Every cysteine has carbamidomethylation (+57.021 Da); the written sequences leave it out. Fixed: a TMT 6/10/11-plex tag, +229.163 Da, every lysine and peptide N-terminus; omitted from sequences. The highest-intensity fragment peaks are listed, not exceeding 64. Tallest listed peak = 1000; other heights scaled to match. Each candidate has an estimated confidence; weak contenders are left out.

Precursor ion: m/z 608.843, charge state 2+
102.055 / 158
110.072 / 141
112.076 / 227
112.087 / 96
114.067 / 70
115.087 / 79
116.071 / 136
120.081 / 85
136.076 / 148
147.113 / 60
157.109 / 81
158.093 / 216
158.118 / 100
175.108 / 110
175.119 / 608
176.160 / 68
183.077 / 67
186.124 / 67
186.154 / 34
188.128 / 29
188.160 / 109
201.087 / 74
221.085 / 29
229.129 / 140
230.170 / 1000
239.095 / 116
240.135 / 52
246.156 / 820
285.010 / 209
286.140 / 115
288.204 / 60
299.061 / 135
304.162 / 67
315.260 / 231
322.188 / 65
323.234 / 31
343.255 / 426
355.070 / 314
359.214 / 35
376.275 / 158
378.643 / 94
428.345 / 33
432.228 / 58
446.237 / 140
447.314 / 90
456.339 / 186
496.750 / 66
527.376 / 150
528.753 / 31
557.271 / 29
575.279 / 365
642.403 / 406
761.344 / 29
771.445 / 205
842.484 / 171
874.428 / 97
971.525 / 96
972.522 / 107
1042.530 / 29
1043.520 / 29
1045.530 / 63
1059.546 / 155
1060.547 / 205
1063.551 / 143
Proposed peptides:
  LLADQ(deam)AEAR	almost certain, 99%
Mods: deamidation on Q5; Calculated monoisotopic mass: 1215.6662 Da; Share of listed intensity explained: 60%; Backbone bonds with an ion: 8 of 8; From protein: Large ribosomal subunit protein eL19 (Rpl19, P84099); Observed mass: 1215.671 Da; Order not shown by the fragments: none
Annotation: 175.119 y1 +R, 246.156 y2 +A, 446.237 y4 +AE, 575.279 y5 +Q(deam), 761.344 y7 +AD, 874.428 y8 +L, 343.255 b1 +L, 456.339 b2 +L, 527.376 b3 +A, 642.403 b4 +D, 771.445 b5 +Q(deam), 842.484 b6 +A, 971.525 b7 +E, 157.109 y1-18, 158.093 y1-17, 229.129 y2-17, 557.271 y5-18, 315.260 a1, 428.345 a2, 201.087 internal Q(deam)A, 102.055 imm E, 112.087 imm R-17, 230.170 cleaved tag, 972.522 b7 13C

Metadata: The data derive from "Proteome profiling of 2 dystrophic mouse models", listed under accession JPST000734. The biological material was derived from Mus musculus. Conditions of this sample: strain: C57BL/6 background; material: tibialis anterior muscle; health: mixed: healthy and Duchenne muscular dystrophy models; multiplexed genotypes: wild type, mdx, mdx52 (3 mice each); fraction: IEF fraction 25. Proteins were cut into peptides with trypsin. Fragment spectra were generated by HCD and measured on Q Exactive.